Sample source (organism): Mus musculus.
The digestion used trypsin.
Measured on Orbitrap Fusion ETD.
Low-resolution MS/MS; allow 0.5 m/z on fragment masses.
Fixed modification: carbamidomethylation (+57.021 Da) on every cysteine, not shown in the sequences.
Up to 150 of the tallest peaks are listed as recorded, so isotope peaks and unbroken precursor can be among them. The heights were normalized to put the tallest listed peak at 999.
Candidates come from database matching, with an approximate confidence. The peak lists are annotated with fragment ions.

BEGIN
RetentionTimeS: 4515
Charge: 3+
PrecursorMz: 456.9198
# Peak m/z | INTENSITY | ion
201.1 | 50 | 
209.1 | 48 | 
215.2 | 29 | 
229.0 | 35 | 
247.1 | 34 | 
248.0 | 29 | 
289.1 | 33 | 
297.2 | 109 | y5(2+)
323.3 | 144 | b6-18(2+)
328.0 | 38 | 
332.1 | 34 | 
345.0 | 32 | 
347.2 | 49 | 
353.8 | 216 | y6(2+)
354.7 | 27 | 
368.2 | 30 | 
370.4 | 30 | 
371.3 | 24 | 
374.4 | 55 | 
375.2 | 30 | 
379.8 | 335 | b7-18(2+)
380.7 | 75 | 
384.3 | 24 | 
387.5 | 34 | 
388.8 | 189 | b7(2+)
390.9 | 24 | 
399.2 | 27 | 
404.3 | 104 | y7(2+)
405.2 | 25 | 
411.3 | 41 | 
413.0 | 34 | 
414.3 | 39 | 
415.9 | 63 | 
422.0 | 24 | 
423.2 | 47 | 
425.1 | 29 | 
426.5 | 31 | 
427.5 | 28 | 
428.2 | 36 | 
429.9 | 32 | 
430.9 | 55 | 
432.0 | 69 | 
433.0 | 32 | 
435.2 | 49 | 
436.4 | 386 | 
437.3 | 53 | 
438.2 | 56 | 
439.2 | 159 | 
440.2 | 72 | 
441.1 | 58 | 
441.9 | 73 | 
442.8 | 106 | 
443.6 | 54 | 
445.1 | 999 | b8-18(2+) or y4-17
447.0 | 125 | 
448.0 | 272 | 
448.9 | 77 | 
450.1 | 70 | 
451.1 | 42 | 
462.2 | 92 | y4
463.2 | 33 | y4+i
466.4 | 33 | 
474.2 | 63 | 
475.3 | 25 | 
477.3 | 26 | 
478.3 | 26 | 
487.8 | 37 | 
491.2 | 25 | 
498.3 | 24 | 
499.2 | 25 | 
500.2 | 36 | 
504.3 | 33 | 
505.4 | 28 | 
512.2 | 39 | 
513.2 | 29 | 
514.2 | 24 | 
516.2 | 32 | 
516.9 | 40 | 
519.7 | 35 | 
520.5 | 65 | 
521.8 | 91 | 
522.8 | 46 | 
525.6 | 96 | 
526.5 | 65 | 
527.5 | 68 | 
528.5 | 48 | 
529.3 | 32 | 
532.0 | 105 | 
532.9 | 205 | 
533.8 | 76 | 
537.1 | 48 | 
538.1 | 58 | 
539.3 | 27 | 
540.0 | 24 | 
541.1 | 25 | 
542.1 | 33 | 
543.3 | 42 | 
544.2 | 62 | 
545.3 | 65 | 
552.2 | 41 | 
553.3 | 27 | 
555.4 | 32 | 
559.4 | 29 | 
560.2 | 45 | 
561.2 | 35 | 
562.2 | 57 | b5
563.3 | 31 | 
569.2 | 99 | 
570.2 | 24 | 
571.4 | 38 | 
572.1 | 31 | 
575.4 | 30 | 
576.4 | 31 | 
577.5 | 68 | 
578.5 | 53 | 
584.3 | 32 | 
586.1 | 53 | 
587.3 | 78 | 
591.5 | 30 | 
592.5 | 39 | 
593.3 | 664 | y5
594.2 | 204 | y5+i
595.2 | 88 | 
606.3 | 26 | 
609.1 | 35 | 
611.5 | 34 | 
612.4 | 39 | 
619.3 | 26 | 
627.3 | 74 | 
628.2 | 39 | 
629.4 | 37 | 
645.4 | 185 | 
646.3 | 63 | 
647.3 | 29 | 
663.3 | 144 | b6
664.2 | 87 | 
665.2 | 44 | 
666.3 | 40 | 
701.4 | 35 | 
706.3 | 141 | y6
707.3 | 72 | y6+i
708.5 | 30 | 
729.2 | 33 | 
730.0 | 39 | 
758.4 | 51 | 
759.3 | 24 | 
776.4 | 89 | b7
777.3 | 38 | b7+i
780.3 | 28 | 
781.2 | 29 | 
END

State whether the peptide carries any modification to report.
No modifications to list.

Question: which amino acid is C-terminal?
Lysine, written K.

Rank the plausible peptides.
LTVFTTLMDVTK
Assignment confidence: 99%
Next best: none in contention

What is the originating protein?
Acid ceramidase (Asah1, Q9WV54), residues 366 to 377.

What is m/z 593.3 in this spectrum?
At m/z 593.3 the ion is y5, which denotes the last 5 residues (MDVTK), charge 1+.

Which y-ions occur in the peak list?
y4, y5, y6 and y7.